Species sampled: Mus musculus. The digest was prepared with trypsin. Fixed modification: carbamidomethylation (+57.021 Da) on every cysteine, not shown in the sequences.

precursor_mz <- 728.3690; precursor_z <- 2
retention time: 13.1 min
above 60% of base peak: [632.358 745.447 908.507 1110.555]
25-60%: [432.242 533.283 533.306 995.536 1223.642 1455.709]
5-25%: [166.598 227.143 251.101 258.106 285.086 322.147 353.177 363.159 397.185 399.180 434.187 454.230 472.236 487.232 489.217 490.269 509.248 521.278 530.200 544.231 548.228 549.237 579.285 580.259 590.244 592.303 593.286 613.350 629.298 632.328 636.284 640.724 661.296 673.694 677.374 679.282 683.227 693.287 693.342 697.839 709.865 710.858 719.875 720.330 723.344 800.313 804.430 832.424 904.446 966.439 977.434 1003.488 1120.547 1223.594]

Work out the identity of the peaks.
| m/z | ion |
|---|---|
| 432.242 | y4 |
| 533.283 | y5 |
| 632.358 | y6 |
| 745.447 | y7 |
| 908.507 | y8 |
| 995.536 | y9 |
| 1110.555 | y10 |
| 1223.642 | y11 |
| 548.228 | b5 |
| 693.287 | b6-H2O |
| 251.101 | internal SY |

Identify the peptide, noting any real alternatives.
MTIDSYIVTGDIK
Est. probability: 0.99

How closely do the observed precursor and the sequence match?
The calculated value is m/z 728.3736, and the resulting error is -6.3 ppm.